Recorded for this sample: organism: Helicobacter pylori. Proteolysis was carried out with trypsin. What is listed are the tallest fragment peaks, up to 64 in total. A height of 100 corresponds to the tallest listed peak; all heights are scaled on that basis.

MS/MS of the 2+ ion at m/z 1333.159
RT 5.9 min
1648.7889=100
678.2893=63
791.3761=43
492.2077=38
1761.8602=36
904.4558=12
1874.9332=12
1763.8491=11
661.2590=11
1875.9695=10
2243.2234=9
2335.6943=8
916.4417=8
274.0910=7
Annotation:
y7	916.4417
y14	1648.7889
y15	1761.8602
y16	1874.9332
b4	492.2077
b5	678.2893
b6	791.3761
b7	904.4558
First choice: (+57.02)-FGTEWIILPNSLYGTWEDEPIK [25%]; alternatively (+57.02)-FGTEWIILPNSLYGTWEDEPLK [10%]; alternatively another sequence or form [65%]